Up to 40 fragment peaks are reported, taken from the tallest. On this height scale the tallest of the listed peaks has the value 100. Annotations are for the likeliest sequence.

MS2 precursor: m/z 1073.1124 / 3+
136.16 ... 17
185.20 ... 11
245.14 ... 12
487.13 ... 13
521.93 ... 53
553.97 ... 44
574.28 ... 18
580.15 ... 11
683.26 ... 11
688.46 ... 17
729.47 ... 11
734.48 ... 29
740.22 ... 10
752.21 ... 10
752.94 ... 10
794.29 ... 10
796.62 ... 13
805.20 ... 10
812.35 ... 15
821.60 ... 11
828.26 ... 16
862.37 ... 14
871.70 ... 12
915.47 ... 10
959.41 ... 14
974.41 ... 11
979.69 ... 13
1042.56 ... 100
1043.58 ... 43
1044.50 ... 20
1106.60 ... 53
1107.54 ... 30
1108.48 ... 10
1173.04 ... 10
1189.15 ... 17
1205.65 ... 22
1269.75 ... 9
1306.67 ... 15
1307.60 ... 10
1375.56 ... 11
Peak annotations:
ion	m/z
y9	1106.60
b9²⁺ or y9²⁺	553.97
y9 isotope	1107.54
y6	734.48
y5 or b5-H2O	574.28
b12-H3PO4²⁺	688.46
Imm-Y	136.16
b7-H2O	812.35
y7	862.37
b8-H2O	959.41
y21³⁺	796.62
b12-H3PO4	1375.56
b6	729.47
b18²⁺	974.41
b14-H3PO4²⁺	752.21
y10	1269.75
Sequence: MSDEEHTFET[Phospho]ADAGSSATYPM[Oxidation]QC[Carbamidomethyl]SALRK isolated at M+1
How sure: unlikely
Other possibilities: MSDEEHT[Phospho]FETADAGSSATYPM[Oxidation]QC[Carbamidomethyl]SALRK isolated at M+1 - unlikely; MS[Phospho]DEEHTFETADAGSSATYPM[Oxidation]QC[Carbamidomethyl]SALRK isolated at M+1 - unlikely; MSDEEHTFETADAGSS[Phospho]ATYPM[Oxidation]QC[Carbamidomethyl]SALRK isolated at M+1 - unlikely

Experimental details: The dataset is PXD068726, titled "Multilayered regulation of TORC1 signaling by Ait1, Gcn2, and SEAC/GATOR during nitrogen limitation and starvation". Taxon: Saccharomyces cerevisiae. The enzyme used for digestion was trypsin. MS/MS acquired on Orbitrap Fusion Lumos. Fragment m/z values are accurate only to about 0.5.